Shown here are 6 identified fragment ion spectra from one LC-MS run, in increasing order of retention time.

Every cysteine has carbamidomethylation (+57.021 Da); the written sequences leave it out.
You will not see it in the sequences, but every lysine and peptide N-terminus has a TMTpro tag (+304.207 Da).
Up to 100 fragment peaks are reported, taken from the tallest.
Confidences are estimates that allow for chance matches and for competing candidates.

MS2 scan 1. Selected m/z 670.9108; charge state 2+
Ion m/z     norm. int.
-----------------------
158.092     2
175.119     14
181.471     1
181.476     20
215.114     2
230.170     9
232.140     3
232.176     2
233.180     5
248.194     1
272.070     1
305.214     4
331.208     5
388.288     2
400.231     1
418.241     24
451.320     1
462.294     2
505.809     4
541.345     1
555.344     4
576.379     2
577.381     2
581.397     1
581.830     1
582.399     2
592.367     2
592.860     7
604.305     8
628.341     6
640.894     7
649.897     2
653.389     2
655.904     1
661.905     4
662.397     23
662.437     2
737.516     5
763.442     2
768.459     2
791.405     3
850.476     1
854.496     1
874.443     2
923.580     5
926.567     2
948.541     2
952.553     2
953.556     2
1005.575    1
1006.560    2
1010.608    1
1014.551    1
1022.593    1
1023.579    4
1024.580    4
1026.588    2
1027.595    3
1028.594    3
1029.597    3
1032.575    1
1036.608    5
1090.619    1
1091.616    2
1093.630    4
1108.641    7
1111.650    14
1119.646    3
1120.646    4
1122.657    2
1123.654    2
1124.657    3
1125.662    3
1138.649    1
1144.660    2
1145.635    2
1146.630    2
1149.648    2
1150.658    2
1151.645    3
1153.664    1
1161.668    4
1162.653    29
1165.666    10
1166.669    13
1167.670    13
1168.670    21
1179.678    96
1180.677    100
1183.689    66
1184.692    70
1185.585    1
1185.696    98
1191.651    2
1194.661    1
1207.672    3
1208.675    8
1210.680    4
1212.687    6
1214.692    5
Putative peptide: KGESVGR
Confidence: fairly confident, 90%
Alternative assignments: nothing close
Explained intensity: 13%; Protein: Microtubule-associated protein 1A (Map1a, Q9QYR6)
Peak annotations: 158.092 [y1-NH3] | 175.119 [y1] | 215.114 [y2-NH3] | 232.140 [y2] | 305.214 [whole tag] | 331.208 [y3] | 400.231 [y4-H2O] | 418.241 [y4] | 505.809 [b4++] | 555.344 [b5++] | 604.305 [y6] | 661.905 [prec-H2O++] | 662.397 [prec-NH3++] | 737.516 [b1] | 923.580 [b3] | 1010.608 [b4]

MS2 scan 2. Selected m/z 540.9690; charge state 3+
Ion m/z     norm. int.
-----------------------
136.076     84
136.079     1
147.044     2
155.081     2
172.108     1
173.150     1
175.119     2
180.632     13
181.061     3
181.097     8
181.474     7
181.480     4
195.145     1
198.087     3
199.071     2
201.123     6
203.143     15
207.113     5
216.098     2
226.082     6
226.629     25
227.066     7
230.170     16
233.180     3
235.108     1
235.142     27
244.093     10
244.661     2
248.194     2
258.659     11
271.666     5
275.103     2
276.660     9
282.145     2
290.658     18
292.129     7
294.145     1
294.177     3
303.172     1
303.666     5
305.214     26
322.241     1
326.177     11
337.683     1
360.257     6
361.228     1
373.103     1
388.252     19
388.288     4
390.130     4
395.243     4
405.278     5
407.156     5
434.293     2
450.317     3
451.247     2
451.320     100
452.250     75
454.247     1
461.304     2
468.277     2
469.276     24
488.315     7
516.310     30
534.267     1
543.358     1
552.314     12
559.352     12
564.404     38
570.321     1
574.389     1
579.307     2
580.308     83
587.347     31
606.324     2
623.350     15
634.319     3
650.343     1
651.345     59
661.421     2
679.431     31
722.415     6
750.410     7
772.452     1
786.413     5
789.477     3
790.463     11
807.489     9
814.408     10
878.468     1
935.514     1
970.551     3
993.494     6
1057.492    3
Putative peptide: M[+15.9949]QAYQDIK
Confidence: confident, 99%
Alternative assignments: nothing close
Explained intensity: 67%
Peak annotations: 136.076 [imm. Y] | 207.113 [AY-CO internal] | 216.098 [QD-CO internal] | 235.108 [AY internal] | 244.093 [QD internal] | 292.129 [YQ internal] | 305.214 [whole tag] | 395.243 [y4-H2O++] | 407.156 [YQD internal] | 434.293 [y1-NH3] | 451.320 [y1] | 452.250 [b1] | 516.310 [b2-CH4SO] | 552.314 [a2] | 564.404 [y2] | 580.308 [b2] | 587.347 [b3-CH4SO] | 623.350 [a3] | 634.319 [b3-NH3] | 651.345 [b3] | 661.421 [y3-H2O] | 679.431 [y3] | 750.410 [b4-CH4SO] | 786.413 [a4] | 789.477 [y4-H2O] | 790.463 [y4-NH3] | 807.489 [y4] | 814.408 [b4] | 878.468 [b5-CH4SO] | 970.551 [y5] | 993.494 [b6-CH4SO] | 1057.492 [b6]

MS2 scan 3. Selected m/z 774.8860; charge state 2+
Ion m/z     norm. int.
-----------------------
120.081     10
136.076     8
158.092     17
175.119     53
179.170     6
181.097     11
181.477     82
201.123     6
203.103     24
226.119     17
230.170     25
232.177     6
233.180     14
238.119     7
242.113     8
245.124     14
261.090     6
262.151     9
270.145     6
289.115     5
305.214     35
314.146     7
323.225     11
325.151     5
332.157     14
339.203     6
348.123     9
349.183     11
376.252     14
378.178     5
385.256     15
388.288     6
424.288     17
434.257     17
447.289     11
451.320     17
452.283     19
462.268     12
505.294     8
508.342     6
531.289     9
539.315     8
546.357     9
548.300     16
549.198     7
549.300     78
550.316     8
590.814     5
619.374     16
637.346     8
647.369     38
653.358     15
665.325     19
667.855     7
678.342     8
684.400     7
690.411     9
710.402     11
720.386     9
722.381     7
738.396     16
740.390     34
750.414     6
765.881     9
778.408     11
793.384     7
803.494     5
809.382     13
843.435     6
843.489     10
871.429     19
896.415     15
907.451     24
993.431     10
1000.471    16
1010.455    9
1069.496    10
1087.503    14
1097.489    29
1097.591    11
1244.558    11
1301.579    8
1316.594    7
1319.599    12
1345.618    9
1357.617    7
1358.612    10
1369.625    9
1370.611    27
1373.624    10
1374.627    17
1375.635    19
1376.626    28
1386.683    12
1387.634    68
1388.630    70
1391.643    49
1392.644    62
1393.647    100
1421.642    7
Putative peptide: FSNSMESLSSR
Confidence: confident, 99%
Alternative assignments: nothing close
Explained intensity: 33%
Peak annotations: 120.081 [imm. F] | 158.092 [y1-NH3] | 175.119 [y1] | 245.124 [y2-NH3] | 262.151 [y2] | 289.115 [SNS internal] | 305.214 [whole tag] | 332.157 [y3-NH3] | 348.123 [SME internal] | 349.183 [y3] | 424.288 [a1] | 452.283 [b1] | 462.268 [y4] | 531.289 [y5-H2O] | 539.315 [b2] | 549.300 [y5] | 653.358 [b3] | 678.342 [y6] | 722.381 [b4-H2O] | 740.390 [b4] | 765.881 [prec-H2O++] | 809.382 [y7] | 843.435 [a5] | 871.429 [b5] | 896.415 [y8] | 993.431 [y9-NH3] | 1000.471 [b6] | 1010.455 [y9] | 1069.496 [b7-H2O] | 1087.503 [b7] | 1097.489 [y10] | 1357.617 [b10-NH3] | 1358.612 [b10-NH3 isotope]

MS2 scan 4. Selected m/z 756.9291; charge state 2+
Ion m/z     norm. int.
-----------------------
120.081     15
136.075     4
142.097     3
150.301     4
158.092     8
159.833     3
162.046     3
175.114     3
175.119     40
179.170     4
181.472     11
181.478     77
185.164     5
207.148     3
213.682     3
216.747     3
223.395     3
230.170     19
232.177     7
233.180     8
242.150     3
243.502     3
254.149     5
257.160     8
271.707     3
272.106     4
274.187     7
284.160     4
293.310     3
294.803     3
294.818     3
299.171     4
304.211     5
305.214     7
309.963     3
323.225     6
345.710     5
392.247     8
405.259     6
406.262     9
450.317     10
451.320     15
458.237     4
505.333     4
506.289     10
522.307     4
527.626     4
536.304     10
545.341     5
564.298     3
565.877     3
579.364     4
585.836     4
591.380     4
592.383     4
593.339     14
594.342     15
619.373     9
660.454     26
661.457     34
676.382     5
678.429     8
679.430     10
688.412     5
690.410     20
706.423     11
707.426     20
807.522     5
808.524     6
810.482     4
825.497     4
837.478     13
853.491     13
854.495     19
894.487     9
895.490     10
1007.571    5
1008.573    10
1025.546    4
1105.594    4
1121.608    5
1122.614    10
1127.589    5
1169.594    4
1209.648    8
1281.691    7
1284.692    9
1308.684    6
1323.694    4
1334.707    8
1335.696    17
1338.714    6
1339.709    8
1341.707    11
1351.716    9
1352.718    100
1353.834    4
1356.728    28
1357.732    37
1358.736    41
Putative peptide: SNIAFMGTLVR
Confidence: confident, 99%
Alternative assignments: nothing close
Explained intensity: 18%
Peak annotations: 120.081 [imm. F] | 158.092 [y1-NH3] | 175.119 [y1] | 257.160 [y2-NH3] | 274.187 [y2] | 305.214 [whole tag] | 392.247 [b1] | 506.289 [b2] | 545.341 [y5] | 591.380 [a3] | 619.373 [b3] | 676.382 [y6] | 690.410 [b4] | 837.478 [b5] | 894.487 [y8] | 1007.571 [y9] | 1025.546 [b7] | 1121.608 [y10]

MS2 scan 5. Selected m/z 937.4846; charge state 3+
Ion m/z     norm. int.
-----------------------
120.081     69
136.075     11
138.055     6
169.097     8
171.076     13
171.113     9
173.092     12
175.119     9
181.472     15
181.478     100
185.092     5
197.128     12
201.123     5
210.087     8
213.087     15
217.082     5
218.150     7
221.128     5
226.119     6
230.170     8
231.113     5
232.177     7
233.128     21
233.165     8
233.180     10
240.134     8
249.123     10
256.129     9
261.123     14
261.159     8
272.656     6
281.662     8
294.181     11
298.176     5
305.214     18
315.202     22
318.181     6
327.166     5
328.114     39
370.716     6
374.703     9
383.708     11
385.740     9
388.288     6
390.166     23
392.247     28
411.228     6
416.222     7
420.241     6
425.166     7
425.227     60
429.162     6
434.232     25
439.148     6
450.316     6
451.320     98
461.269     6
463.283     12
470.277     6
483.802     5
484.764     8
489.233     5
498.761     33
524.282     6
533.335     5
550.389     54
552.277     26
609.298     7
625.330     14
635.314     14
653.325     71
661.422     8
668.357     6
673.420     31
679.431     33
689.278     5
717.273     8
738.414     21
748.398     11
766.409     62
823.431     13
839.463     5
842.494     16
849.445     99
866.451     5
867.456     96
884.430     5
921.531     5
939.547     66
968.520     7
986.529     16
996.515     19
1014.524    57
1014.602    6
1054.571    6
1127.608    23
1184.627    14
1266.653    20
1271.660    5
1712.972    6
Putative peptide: SCTLTFLGSTATPDDPYEVK
Confidence: confident, 99%
Alternative assignments: nothing close
Explained intensity: 67%; Protein: N-acyl-aromatic-L-amino acid amidohydrolase (carboxylate-forming) (Acy3, Q91XE4)
Peak annotations: 120.081 [imm. F] | 136.075 [imm. Y] | 171.113 [LG internal] | 173.092 [TA internal] | 185.092 [PD-CO internal] | 213.087 [PD internal] | 221.128 [TF-CO internal] | 231.113 [TF-H2O internal] | 233.128 [PY-CO internal] | 233.165 [FL-CO internal] | 249.123 [TF internal] | 261.123 [PY internal] | 261.159 [FL internal] | 305.214 [whole tag] | 318.181 [FLG internal] | 328.114 [PDD internal] | 390.166 [PYE internal] | 392.247 [b1] | 425.166 [PDDP internal] | 429.162 [TPDD internal] | 451.320 [y1] | 461.269 [y5-H2O++] | 470.277 [y5++] | 489.233 [PYEV internal] | 524.282 [a2] | 550.389 [y2] | 552.277 [b2] | 625.330 [a3] | 635.314 [b3-H2O] | 653.325 [b3] | 661.422 [y3-H2O] | 679.431 [y3] | 717.273 [PDDPYE internal] | 738.414 [a4] | 748.398 [b4-H2O] | 766.409 [b4] | 839.463 [a5] | 842.494 [y4] | 849.445 [b5-H2O] | 867.456 [b5] | 921.531 [y5-H2O] | 939.547 [y5] | 986.529 [a6] | 996.515 [b6-H2O] | 1014.524 [b6] | 1054.571 [y6] | 1127.608 [b7] | 1184.627 [b8] | 1266.653 [y8] | 1271.660 [b9]

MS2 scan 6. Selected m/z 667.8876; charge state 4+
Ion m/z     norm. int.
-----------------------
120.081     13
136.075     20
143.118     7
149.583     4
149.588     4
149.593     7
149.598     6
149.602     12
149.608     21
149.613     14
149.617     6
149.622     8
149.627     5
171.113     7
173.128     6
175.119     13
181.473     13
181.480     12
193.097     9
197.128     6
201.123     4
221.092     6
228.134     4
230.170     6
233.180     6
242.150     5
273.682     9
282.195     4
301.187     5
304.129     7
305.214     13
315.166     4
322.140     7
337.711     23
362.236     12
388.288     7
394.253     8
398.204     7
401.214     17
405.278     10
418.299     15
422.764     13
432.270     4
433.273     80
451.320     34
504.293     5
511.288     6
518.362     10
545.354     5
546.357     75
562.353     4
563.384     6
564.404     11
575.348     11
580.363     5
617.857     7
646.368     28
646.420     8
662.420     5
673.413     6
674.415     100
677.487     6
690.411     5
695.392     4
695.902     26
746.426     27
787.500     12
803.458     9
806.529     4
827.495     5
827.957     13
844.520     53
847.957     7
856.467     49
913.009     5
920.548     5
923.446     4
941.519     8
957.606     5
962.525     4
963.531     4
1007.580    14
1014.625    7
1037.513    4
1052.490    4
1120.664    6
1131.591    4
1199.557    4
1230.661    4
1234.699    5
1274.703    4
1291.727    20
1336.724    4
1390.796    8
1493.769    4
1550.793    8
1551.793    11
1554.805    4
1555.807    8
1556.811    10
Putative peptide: GAIQLGIGYTVGNLSSKPER
Confidence: confident, 99%
Alternative assignments: nothing close
Explained intensity: 63%; Protein: Phosphatidylinositol 4-phosphate 5-kinase type-1 gamma (Pip5k1c, O70161)
Peak annotations: 136.075 [imm. Y] | 143.118 [LG-CO internal] | 171.113 [LG internal] | 173.128 [TV-CO internal] | 175.119 [y1] | 193.097 [GY-CO internal] | 201.123 [TV internal] | 221.092 [GY internal] | 228.134 [NL internal] | 242.150 [IQ internal] | 304.129 [GYT-H2O internal] | 305.214 [whole tag] | 315.166 [NLS internal] | 322.140 [GYT internal] | 362.236 [b1] | 401.214 [y3] | 405.278 [a2] | 433.273 [b2] | 504.293 [y6++] | 518.362 [a3] | 546.357 [b3] | 617.857 [y8++] | 646.368 [y9++] | 646.420 [a4] | 674.415 [b4] | 695.902 [y10++] | 746.426 [y11++] | 787.500 [b5] | 827.495 [b6-NH3] | 827.957 [y12++] | 844.520 [b6] | 847.957 [y13-NH3++] | 856.467 [y13++] | 913.009 [y14++] | 920.548 [y5] | 941.519 [y15++] | 957.606 [b7] | 1007.580 [y6] | 1014.625 [b8] | 1120.664 [y7] | 1234.699 [y8] | 1274.703 [y9-NH3] | 1291.727 [y9] | 1390.796 [y10]

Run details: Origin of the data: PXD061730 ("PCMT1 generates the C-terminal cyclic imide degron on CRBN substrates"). Organisms in this study: Homo sapiens and Mus musculus. Sample details: run type: fraction series; material: hippocampus; tmt channels: wild type and Crbn knockout mice (4 each); fraction: 10. Proteolytic enzyme: trypsin. Measured on Orbitrap Eclipse (HCD).